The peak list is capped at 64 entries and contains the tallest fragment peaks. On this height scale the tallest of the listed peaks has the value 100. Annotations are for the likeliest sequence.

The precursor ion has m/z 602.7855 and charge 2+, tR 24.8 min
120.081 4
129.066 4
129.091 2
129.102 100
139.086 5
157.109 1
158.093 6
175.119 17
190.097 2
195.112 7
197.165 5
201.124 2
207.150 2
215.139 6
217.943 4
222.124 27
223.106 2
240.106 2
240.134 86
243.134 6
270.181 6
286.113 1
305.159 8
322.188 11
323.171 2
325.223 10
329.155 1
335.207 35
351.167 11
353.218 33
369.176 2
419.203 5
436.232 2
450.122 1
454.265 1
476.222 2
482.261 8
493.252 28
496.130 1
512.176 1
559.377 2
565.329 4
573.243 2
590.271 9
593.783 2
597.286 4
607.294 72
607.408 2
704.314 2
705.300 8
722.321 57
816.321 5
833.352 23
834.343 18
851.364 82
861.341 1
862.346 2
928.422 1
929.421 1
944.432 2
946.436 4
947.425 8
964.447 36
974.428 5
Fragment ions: no assignments
Candidate: no confident match

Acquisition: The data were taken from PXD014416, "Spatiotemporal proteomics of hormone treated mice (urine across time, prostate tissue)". The sample was obtained from Mus musculus. The enzyme used for digestion was trypsin. These are HCD spectra acquired on Q Exactive.